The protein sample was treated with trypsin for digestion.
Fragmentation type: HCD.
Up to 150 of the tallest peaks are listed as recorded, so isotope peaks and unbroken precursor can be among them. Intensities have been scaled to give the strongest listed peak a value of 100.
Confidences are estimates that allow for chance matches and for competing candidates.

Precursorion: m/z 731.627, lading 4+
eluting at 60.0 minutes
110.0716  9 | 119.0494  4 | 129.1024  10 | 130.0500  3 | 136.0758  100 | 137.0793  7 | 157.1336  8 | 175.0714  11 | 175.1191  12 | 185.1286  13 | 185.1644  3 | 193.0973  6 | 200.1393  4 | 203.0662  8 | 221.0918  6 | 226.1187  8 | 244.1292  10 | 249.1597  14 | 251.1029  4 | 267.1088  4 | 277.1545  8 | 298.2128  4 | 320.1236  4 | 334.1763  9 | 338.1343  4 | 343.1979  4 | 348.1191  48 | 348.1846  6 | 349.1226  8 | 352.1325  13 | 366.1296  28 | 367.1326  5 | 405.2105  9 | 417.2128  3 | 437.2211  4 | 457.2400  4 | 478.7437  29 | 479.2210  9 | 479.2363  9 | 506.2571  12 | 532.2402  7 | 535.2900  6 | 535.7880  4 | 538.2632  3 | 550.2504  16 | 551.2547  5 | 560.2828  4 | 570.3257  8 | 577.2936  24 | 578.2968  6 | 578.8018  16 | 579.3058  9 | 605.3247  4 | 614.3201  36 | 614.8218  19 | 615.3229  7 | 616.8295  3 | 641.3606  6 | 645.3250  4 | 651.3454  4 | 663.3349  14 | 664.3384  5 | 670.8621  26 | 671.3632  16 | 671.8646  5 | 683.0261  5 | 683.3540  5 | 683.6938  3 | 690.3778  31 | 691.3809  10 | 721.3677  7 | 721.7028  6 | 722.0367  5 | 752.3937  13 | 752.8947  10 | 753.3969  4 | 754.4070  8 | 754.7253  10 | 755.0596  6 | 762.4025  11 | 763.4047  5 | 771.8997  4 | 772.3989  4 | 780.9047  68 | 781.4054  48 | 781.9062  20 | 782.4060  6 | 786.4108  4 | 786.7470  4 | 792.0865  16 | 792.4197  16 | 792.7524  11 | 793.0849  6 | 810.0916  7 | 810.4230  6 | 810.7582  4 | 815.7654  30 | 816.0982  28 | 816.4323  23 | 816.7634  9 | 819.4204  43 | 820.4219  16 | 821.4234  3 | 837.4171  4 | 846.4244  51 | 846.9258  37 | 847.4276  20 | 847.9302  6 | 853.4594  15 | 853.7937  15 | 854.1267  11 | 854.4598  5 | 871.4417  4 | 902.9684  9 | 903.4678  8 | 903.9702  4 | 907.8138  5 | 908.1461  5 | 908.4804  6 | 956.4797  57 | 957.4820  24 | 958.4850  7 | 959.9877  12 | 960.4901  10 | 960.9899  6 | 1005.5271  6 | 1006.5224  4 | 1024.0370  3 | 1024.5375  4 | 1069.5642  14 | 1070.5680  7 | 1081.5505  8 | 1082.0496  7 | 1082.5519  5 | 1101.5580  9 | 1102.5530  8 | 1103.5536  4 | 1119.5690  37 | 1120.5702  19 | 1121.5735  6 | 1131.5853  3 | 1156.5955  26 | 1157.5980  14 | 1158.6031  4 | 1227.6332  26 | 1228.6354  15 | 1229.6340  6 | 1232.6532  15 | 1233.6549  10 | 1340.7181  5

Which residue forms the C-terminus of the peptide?
That is arginine (R).

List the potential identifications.
#1 DSYLALVDKNIMGYIASLHELATTER (almost certain)

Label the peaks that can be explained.
110.0716 [Imm-H] | 136.0758 [Imm-Y] | 137.0793 [Imm-Y iso1] | 157.1336 [int. LA-CO] | 175.0714 [a2] | 175.1191 [y1] | 185.1286 [int. LA] | 193.0973 [int. GY-CO] | 203.0662 [b2] | 221.0918 [int. GY] | 244.1292 [int. DK] | 249.1597 [int. YL-CO] | 251.1029 [int. SY] | 267.1088 [int. HE] | 277.1545 [int. YL] | 298.2128 [int. LAL] | 334.1763 [int. GYI] | 338.1343 [a3] | 343.1979 [int. VDK] | 348.1191 [b3-H2O] | 349.1226 [b3-H2O iso1] | 352.1325 [int. MGY] | 366.1296 [b3] | 367.1326 [b3 iso1] | 405.2105 [y3] | 457.2400 [int. VDKN] | 478.7437 [y8(2+)] | 506.2571 [y4] | 532.2402 [b5-H2O] | 535.2900 [y9(2+)] | 535.7880 [y9(2+) iso1] | 550.2504 [b5] | 551.2547 [b5 iso1] | 560.2828 [b10(2+)] | 577.2936 [y5] | 578.2968 [y5 iso1] | 578.8018 [y10(2+)] | 579.3058 [y10(2+) iso1] | 614.3201 [y11(2+)] | 614.8218 [y11(2+) iso1] | 615.3229 [y11(2+) iso2] | 616.8295 [b11(2+)] | 645.3250 [b6-H2O] | 663.3349 [b6] | 664.3384 [b6 iso1] | 670.8621 [y12(2+)] | 671.3632 [y12(2+) iso1] | 671.8646 [y12(2+) iso2] | 683.0261 [y18(3+)] | 690.3778 [y6] | 691.3809 [y6 iso1] | 721.3677 [y19(3+)] | 721.7028 [y19(3+) iso1] | 722.0367 [y19(3+) iso2] | 752.3937 [y13(2+)] | 752.8947 [y13(2+) iso1] | 753.3969 [y13(2+) iso2] | 762.4025 [b7] | 763.4047 [b7 iso1] | 771.8997 [y14-H2O(2+)] | 772.3989 [y14-NH3(2+)] | 780.9047 [y14(2+)] | 781.4054 [y14(2+) iso1] | 781.9062 [y14(2+) iso2] | 782.4060 [y14(2+) iso3] | 792.0865 [y21(3+)] | 792.4197 [y21(3+) iso1] | 792.7524 [y21(3+) iso2] | 793.0849 [y21(3+) iso3] | 815.7654 [y22(3+)] | 816.0982 [y22(3+) iso1] | 816.4323 [y22(3+) iso2] | 816.7634 [y22(3+) iso3] | 819.4204 [y7] | 820.4219 [y7 iso1] | 821.4234 [y7 iso2] | 837.4171 [y15-H2O(2+)] | 846.4244 [y15(2+)] | 846.9258 [y15(2+) iso1] | 847.4276 [y15(2+) iso2] | 847.9302 [y15(2+) iso3] | 853.4594 [y23(3+)] | 853.7937 [y23(3+) iso1] | 854.1267 [y23(3+) iso2] | 854.4598 [y23(3+) iso3] | 902.9684 [y16(2+)] | 903.4678 [y16(2+) iso1] | 903.9702 [y16(2+) iso2] | 907.8138 [y24(3+)] | 908.1461 [y24(3+) iso1] | 908.4804 [y24(3+) iso2] | 956.4797 [y8] | 957.4820 [y8 iso1] | 958.4850 [y8 iso2] | 959.9877 [y17(2+)] | 960.4901 [y17(2+) iso1] | 960.9899 [y17(2+) iso2] | 1005.5271 [b9] | 1006.5224 [b9 iso1] | 1024.0370 [y18(2+)] | 1024.5375 [y18(2+) iso1] | 1069.5642 [y9] | 1070.5680 [y9 iso1] | 1081.5505 [y19(2+)] | 1082.0496 [y19(2+) iso1] | 1082.5519 [y19(2+) iso2] | 1101.5580 [b10-H2O] | 1102.5530 [b10-H2O iso1] | 1103.5536 [b10-H2O iso2] | 1119.5690 [b10] | 1120.5702 [b10 iso1] | 1121.5735 [b10 iso2] | 1156.5955 [y10] | 1157.5980 [y10 iso1] | 1158.6031 [y10 iso2] | 1227.6332 [y11] | 1228.6354 [y11 iso1] | 1229.6340 [y11 iso2] | 1232.6532 [b11] | 1233.6549 [b11 iso1] | 1340.7181 [y12]

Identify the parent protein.
Alsin (ALS2, Q96Q42), residues 678 to 703.

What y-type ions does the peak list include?
y1, y3, y4, y5, y6, y7, y8, y9, y10, y11, y12, y13, y14, y15, y16, y17, y18, y19, y21, y22, y23 and y24.